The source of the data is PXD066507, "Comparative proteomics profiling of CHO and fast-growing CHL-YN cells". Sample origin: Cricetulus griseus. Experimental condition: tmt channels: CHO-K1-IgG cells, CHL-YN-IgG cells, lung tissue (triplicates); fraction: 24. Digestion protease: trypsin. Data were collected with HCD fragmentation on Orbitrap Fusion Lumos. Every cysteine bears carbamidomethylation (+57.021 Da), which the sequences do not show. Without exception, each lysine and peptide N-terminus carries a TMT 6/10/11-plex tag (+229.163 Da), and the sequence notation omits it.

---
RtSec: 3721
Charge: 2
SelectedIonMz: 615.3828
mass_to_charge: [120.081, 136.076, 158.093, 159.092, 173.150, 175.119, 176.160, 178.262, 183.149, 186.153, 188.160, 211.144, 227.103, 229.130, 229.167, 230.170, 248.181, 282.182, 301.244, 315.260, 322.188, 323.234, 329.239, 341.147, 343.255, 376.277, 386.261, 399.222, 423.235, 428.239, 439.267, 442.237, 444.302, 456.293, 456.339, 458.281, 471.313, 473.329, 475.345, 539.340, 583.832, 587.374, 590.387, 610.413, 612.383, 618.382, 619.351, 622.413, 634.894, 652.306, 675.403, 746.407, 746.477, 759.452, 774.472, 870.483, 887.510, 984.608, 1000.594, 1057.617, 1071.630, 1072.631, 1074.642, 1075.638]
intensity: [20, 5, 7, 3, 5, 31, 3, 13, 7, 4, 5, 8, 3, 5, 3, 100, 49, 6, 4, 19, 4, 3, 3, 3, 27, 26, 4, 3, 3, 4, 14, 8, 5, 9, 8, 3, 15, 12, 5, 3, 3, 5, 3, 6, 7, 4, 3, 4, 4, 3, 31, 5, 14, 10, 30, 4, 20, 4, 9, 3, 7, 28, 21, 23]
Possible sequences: {"IQFGVPLAR": "99%"}
Mods: only the fixed ones | Calculated mass: 1228.7495 Da | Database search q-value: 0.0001 | Neutral mass: 1228.751 Da | Residues the ladder does not order: P6-L7
Peaks accounted for: imm F 120.081, y_1-17 158.093, y_1 175.119, y_2-17 229.130, intact tag 230.170, internal PLA 282.182, a_1 315.260, b_1 343.255, y_4-17 439.267, y_4 456.293, b_2 471.313, a_3 590.387, y_6 612.383, b_3 618.382, b_4 675.403, a_5 746.477, y_7 759.452, b_5 774.472, y_8-17 870.483, y_8 887.510, b_7 984.608